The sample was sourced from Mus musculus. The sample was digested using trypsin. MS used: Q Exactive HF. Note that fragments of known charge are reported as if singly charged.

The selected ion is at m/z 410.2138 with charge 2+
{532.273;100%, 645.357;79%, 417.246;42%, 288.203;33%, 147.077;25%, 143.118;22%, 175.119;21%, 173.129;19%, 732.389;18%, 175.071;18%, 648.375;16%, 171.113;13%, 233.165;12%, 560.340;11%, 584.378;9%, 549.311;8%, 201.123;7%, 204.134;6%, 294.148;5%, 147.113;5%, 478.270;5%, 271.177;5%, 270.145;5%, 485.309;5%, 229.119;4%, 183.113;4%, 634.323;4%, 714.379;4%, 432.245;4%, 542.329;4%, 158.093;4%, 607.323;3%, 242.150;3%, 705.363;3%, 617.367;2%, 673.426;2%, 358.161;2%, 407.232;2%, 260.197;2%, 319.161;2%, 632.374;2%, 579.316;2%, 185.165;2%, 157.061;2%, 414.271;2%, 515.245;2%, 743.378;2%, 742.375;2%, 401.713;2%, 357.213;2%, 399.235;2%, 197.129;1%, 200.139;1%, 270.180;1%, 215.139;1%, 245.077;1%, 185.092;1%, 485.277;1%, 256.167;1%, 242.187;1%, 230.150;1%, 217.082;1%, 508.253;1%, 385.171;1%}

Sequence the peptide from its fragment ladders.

The precursor sits at m/z 410.2138 with charge 2+, so the neutral mass is 818.413 Da.

y fragments, read from the C-terminus, starting with one water and one proton (19.018):
y1 175.119: +156.101 = R
y2 288.203: +113.084 = L/I
y3 417.246: +129.043 = E
y4 532.273: +115.027 = D
y5 645.357: +113.084 = L/I
y6 732.389: +87.032 = S
From the final y ion to the full peptide (MH+): 87.03 = S

This spectrum was matched to SSLDELR, which has a computed mass of 818.413 Da. These steps cannot tell L from I.

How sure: 0.99
Explained peaks: y(1) = 175.119 | y(2) = 288.203 | y(3) = 417.246 | y(4) = 532.273 | y(5) = 645.357 | y(6) = 732.389 | b(2) = 175.071 | y(1)-NH3 = 158.093 | y(2)-NH3 = 271.177 | y(3)-H2O = 399.235 | y(4)-NH3 = 515.245 | y(6)-H2O = 714.379 | b(2)-H2O = 157.061 | b(3)-H2O = 270.145 | b(4)-H2O = 385.171 | a(2) = 147.077 | int. SL-CO = 173.129 | int. SL-H2O = 183.113 | int. SL = 201.123 | int. DE-CO = 217.082 | int. LD = 229.119 | int. DE = 245.077 | int. LDE = 358.161